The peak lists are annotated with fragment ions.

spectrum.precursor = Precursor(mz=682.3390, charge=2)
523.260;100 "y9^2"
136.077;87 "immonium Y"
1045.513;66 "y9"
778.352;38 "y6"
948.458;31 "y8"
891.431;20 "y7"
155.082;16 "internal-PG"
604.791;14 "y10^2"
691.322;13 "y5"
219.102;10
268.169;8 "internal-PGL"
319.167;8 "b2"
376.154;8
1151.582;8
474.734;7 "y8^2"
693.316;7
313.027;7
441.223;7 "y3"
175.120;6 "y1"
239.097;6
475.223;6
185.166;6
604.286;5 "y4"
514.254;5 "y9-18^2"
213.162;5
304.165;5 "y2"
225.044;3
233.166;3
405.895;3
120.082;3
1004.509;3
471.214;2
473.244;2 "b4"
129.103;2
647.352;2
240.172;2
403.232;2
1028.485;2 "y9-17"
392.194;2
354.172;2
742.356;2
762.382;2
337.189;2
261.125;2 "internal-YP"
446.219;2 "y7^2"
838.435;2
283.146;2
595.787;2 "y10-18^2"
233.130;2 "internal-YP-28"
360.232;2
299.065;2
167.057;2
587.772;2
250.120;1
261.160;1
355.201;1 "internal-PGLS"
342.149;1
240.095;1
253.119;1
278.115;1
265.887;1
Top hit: (ac)-LYPGLSSYHER
Match confidence: 99%
Close rivals: none close
Chemical formula: C62H90N16O19
Precursor mass error: +4.9 ppm
Matched intensity: 79%
Bond coverage: 10 of 10
From protein: SH3 domain-containing YSC84-like protein 1 (SH3YL1, Q96HL8)
Residues: 268-278

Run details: The sample originates from Homo sapiens. The protease here was trypsin. Fragmentation type: HCD.